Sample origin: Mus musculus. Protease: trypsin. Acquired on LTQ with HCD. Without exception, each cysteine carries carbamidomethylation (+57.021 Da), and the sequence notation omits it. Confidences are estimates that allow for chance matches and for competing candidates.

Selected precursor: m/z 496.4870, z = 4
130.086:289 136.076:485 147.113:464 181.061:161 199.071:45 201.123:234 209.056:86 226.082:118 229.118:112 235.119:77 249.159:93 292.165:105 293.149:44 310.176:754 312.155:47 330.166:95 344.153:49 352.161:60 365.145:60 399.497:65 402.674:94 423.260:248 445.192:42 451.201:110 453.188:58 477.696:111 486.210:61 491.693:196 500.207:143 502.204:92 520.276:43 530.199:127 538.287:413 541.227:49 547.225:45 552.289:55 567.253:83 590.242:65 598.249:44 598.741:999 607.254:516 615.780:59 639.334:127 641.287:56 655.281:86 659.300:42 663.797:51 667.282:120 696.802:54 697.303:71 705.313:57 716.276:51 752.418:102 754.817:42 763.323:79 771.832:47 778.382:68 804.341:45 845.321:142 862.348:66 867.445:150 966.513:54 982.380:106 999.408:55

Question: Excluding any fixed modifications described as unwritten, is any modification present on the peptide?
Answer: No modifications to list.

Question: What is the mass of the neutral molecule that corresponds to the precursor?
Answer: 1981.919 Da, obtained as 4 × (m/z − 1.00728).

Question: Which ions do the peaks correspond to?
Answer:
147.113  y1+
310.176  y2+
423.260  y3+
538.287  y4+
639.334  y5+
752.418  y6+
867.445  y7+
966.513  y8+
552.289  y9++
778.382  y12++
130.086  y1-NH3+
292.165  y2-H2O+
293.149  y2-NH3+
520.276  y4-H2O+
226.082  b2-H2O+
547.225  b5-H2O+
862.348  b7-H2O+
999.408  b8-H2O+
500.207  b8-H2O++
607.254  b10-H2O++
663.797  b11-H2O++
771.832  b13-H2O++
201.123  int. DL-CO
229.118  int. DL
235.119  int. PH
312.155  int. DLT-H2O
330.166  int. DLT
352.161  int. HVD
445.192  int. DLTD
453.188  int. HWE
590.242  int. HWEH
136.076  Imm-Y

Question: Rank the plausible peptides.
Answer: ENSPHWEHVDLTDIYK [99%]

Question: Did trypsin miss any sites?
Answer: No missed cleavages.

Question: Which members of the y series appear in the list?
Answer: y1, y2, y3, y4, y5, y6, y7, y8, y9 and y12.

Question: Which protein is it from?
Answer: Glutamate receptor ionotropic, NMDA 2B (Grin2b, Q01097), residues 1141 to 1156.